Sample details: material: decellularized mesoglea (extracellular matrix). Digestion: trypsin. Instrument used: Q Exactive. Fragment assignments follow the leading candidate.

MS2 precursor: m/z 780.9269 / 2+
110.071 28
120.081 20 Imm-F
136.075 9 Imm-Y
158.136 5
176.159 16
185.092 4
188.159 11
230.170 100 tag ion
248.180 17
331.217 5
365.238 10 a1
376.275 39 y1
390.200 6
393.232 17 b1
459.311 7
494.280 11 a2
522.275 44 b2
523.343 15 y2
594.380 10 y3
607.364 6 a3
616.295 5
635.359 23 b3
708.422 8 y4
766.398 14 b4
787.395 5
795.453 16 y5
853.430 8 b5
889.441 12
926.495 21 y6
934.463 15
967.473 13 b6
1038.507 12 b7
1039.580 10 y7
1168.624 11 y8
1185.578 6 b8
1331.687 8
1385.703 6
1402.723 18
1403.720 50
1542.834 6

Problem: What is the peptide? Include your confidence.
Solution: [+229.1629]-YEIMSNAFK[+229.1629]
How sure: 99%

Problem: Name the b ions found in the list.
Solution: b1, b2, b3, b4, b5, b6, b7 and b8.

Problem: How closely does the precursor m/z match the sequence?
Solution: theoretical_mz=780.9284; error=-2.0 ppm.

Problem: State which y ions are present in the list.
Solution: y1, y2, y3, y4, y5, y6, y7 and y8.

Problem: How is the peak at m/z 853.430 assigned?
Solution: m/z 853.430 is assigned as b5, that is, the first 5 residues (YEIMS), charge 1+.